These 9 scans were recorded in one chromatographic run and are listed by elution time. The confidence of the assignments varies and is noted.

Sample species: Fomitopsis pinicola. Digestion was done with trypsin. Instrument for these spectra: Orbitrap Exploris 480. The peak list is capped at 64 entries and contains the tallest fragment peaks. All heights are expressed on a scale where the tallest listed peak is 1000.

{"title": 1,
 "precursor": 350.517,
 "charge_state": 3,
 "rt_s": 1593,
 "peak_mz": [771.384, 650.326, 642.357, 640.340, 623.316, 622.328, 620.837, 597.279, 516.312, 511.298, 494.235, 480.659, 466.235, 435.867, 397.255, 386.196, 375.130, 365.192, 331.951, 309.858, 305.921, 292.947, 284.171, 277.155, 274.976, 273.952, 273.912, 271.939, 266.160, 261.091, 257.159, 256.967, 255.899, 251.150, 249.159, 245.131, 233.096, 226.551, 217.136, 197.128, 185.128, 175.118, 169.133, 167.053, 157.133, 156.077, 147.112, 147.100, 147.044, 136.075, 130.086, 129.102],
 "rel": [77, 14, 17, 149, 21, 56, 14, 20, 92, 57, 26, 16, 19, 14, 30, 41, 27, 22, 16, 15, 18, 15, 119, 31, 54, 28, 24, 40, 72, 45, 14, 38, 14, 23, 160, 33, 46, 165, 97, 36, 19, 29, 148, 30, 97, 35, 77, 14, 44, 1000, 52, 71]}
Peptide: YLMENLHK as its M+2 isotope
Probability correct: 99%
What each peak is:
m/z 147.112: y1
m/z 284.171: y2
m/z 397.255: y3
m/z 511.298: y4
m/z 640.340: y5
m/z 771.384: y6
m/z 386.196: y6^2
m/z 277.155: b2
m/z 129.102: y1-H2O
m/z 130.086: y1-NH3
m/z 266.160: y2-H2O
m/z 622.328: y5-H2O
m/z 623.316: y5-NH3
m/z 249.159: a2
m/z 217.136: internal LM-CO
m/z 233.096: internal ME-CO
m/z 245.131: internal LM
m/z 251.150: internal LH
m/z 261.091: internal ME
m/z 365.192: internal NLH
m/z 375.130: internal MEN
m/z 494.235: internal ENLH
m/z 136.075: immonium Y

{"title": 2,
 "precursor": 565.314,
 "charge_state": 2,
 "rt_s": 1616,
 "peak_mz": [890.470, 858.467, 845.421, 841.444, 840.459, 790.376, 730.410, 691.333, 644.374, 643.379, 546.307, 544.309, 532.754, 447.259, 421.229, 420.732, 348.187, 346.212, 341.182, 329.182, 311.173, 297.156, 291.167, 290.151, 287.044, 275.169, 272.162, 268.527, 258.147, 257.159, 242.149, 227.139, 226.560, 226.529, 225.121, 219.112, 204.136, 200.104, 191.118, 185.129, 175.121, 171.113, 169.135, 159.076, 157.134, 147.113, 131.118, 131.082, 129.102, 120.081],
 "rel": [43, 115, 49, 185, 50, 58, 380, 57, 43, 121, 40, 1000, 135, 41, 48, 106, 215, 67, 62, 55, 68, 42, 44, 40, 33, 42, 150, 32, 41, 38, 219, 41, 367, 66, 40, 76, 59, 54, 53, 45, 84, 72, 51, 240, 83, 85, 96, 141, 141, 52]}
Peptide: SALQSVPVGSGK
Probability correct: 99%
What each peak is:
m/z 147.113: y1
m/z 204.136: y2
m/z 291.167: y3
m/z 348.187: y4
m/z 447.259: y5
m/z 544.309: y6
m/z 643.379: y7
m/z 730.410: y8
m/z 858.467: y9
m/z 159.076: b2
m/z 272.162: b3
m/z 129.102: y1-H2O
m/z 840.459: y9-H2O
m/z 841.444: y9-NH3
m/z 420.732: y9-H2O^2
m/z 421.229: y9-NH3^2
m/z 131.082: a2
m/z 157.134: internal AL-CO
m/z 185.129: internal AL
m/z 242.149: internal LQ
m/z 311.173: internal LQS-H2O
m/z 329.182: internal LQS
m/z 341.182: internal PVGS

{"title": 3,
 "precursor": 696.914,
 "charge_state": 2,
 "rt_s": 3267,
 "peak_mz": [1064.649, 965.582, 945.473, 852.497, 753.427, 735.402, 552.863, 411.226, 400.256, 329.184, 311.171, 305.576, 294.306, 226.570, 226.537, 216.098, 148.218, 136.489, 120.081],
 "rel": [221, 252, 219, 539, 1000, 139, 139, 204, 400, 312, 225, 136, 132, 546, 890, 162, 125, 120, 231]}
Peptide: QSIVIVPANAPGVK
Probability correct: 90%
What each peak is:
m/z 400.256: y4
m/z 753.427: y8
m/z 852.497: y9
m/z 965.582: y10
m/z 1064.649: y11
m/z 216.098: b2
m/z 329.184: b3
m/z 311.171: b3-H2O
m/z 411.226: b4-NH3

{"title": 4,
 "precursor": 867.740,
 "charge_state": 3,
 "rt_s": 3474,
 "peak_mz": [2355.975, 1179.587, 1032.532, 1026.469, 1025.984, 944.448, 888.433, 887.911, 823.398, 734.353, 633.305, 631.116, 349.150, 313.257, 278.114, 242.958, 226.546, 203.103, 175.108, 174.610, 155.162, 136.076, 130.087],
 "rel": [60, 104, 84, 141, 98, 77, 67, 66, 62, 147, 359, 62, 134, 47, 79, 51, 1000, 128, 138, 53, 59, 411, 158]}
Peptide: TTYNAYLENSQHFGQITPGNSMK
Probability correct: 90%
What each peak is:
m/z 633.305: y6
m/z 734.353: y7
m/z 1032.532: y10
m/z 1179.587: y11
m/z 823.398: y15^2
m/z 887.911: y16^2
m/z 944.448: y17^2
m/z 1025.984: y18^2
m/z 203.103: b2
m/z 130.087: y1-NH3
m/z 175.108: a2
m/z 278.114: internal YN
m/z 349.150: internal YNA
m/z 136.076: immonium Y

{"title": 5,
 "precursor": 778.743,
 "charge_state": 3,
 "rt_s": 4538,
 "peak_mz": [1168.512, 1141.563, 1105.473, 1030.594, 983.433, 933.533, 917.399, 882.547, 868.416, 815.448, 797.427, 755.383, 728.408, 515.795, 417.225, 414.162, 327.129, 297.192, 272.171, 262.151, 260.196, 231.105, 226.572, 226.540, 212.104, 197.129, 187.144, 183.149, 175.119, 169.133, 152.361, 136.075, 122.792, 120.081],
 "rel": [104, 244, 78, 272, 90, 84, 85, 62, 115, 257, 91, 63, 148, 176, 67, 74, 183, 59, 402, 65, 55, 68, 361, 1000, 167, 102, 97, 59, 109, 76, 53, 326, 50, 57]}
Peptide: RPYTPISPNDYPGEVQFLIK
Probability correct: 90%
What each peak is:
m/z 260.196: y2
m/z 187.144: y3^2
m/z 933.533: y8
m/z 1030.594: y9
m/z 515.795: y9^2
m/z 417.225: b3
m/z 728.408: b6
m/z 815.448: b7
m/z 1141.563: b10
m/z 797.427: b7-H2O
m/z 327.129: internal PND
m/z 414.162: internal SPND
m/z 120.081: immonium F
m/z 136.075: immonium Y

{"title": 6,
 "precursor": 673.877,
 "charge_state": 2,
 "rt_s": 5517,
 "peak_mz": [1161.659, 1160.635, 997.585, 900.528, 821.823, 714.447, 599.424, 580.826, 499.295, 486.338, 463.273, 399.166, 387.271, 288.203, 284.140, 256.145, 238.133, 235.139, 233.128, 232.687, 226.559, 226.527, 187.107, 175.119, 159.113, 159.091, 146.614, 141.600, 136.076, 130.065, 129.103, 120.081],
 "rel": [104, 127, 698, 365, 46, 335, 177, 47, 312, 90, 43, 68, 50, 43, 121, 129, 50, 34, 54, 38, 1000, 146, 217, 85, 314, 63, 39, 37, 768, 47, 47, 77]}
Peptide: SVYPWDIVVVR(me)
Probability correct: 60%
What each peak is:
m/z 288.203: y2
m/z 387.271: y3
m/z 486.338: y4
m/z 599.424: y5
m/z 714.447: y6
m/z 900.528: y7
m/z 997.585: y8
m/z 499.295: y8^2
m/z 1160.635: y9
m/z 580.826: y9^2
m/z 187.107: b2
m/z 159.113: a2
m/z 256.145: internal PW-CO
m/z 284.140: internal PW
m/z 399.166: internal PWD
m/z 136.076: immonium Y
m/z 159.091: immonium W

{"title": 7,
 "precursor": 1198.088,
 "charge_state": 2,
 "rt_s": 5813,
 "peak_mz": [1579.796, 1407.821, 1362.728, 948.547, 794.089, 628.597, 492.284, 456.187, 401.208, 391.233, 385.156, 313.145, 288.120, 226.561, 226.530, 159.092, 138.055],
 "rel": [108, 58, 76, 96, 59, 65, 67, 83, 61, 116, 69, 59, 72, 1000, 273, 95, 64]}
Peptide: WDTALDLGC(cam)GTGQATLELTPFK as its M+1 isotope
Probability correct: 60%
What each peak is:
m/z 391.233: y3
m/z 492.284: y4
m/z 948.547: y8
m/z 1362.728: y13
m/z 1579.796: y15
m/z 385.156: b3-H2O
m/z 456.187: b4-H2O
m/z 288.120: internal DTA
m/z 401.208: internal DTAL
m/z 159.092: immonium W

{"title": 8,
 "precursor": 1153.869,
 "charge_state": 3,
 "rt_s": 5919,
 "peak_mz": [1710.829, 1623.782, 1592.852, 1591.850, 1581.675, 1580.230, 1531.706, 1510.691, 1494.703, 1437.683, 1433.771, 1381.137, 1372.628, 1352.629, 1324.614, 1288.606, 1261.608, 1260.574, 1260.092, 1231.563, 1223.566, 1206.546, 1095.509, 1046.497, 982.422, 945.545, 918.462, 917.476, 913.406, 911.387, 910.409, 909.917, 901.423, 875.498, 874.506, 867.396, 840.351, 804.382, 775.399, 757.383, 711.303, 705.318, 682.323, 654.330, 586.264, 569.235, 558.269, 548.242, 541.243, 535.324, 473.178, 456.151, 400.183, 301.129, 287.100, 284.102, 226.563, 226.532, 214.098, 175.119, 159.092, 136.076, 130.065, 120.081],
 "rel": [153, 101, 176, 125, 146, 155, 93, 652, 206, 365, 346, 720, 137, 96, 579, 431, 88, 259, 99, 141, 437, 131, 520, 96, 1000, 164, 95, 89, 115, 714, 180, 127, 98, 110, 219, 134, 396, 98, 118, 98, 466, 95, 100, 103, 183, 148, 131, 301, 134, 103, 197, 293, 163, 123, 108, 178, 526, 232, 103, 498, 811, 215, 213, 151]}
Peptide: no reliable match

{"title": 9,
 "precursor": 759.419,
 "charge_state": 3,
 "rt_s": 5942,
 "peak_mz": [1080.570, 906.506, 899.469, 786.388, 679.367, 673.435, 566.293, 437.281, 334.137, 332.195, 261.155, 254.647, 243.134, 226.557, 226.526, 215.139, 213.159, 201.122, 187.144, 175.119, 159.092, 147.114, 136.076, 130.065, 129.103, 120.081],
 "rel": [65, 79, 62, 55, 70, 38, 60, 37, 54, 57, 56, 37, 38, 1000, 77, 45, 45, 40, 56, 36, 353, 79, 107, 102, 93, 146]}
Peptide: EKDGVWAIVAWLNILAYANK as its M+2 isotope
Probability correct: 90%
What each peak is:
m/z 147.114: y1
m/z 261.155: y2
m/z 332.195: y3
m/z 566.293: y5
m/z 679.367: y6
m/z 906.506: y8
m/z 786.388: b7
m/z 899.469: b8
m/z 129.103: y1-H2O
m/z 136.076: immonium Y
m/z 159.092: immonium W